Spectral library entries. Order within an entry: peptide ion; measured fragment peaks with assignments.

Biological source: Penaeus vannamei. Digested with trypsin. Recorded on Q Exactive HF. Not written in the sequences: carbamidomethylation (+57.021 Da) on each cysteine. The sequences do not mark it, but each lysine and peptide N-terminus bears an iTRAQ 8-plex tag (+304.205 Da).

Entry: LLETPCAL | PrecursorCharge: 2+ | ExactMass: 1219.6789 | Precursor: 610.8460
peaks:
  pic 102.055 intensité 11 = imm. E
  pic 110.071 intensité 12
  pic 132.102 intensité 41 = y1
  pic 133.043 intensité 21 = imm. C(cam)
  pic 143.101 intensité 18
  pic 145.099 intensité 30
  pic 159.092 intensité 15
  pic 166.086 intensité 80
  pic 167.081 intensité 28
  pic 199.107 intensité 23
  pic 201.180 intensité 29
  pic 203.138 intensité 36 = y2
  pic 219.192 intensité 33
  pic 227.102 intensité 54
  pic 230.095 intensité 42
  pic 232.074 intensité 17
  pic 238.118 intensité 28
  pic 239.095 intensité 12
  pic 249.124 intensité 20
  pic 258.090 intensité 61
  pic 267.134 intensité 60
  pic 268.129 intensité 14
  pic 285.008 intensité 14
  pic 292.146 intensité 26
  pic 299.061 intensité 13
  pic 305.208 intensité 22
  pic 310.138 intensité 21 = int. ETP-H2O
  pic 328.149 intensité 39 = int. ETP
  pic 329.126 intensité 26 = int. PCA
  pic 355.069 intensité 49
  pic 363.168 intensité 13 = y3
  pic 372.232 intensité 10
  pic 381.236 intensité 10
  pic 390.299 intensité 10 = a1
  pic 406.760 intensité 17
  pic 408.255 intensité 10
  pic 418.294 intensité 88 = b1
  pic 420.756 intensité 12
  pic 435.248 intensité 11
  pic 436.249 intensité 84
  pic 451.314 intensité 15
  pic 455.269 intensité 14
  pic 460.220 intensité 35 = y4
  pic 475.218 intensité 29
  pic 493.230 intensité 11
  pic 519.286 intensité 44
  pic 531.378 intensité 54 = b2
  pic 548.372 intensité 12
  pic 582.284 intensité 16
  pic 583.284 intensité 100
  pic 632.423 intensité 9 = a3
  pic 638.360 intensité 26
  pic 660.421 intensité 90 = b3
  pic 666.353 intensité 30
  pic 702.358 intensité 43
  pic 717.439 intensité 19
  pic 730.353 intensité 79
  pic 733.470 intensité 10 = a4
  pic 743.457 intensité 41 = b4-H2O
  pic 761.468 intensité 96 = b4
  pic 892.449 intensité 20
  pic 927.549 intensité 26
  pic 956.446 intensité 21
  pic 1018.544 intensité 13 = b6
P(correct): 0.99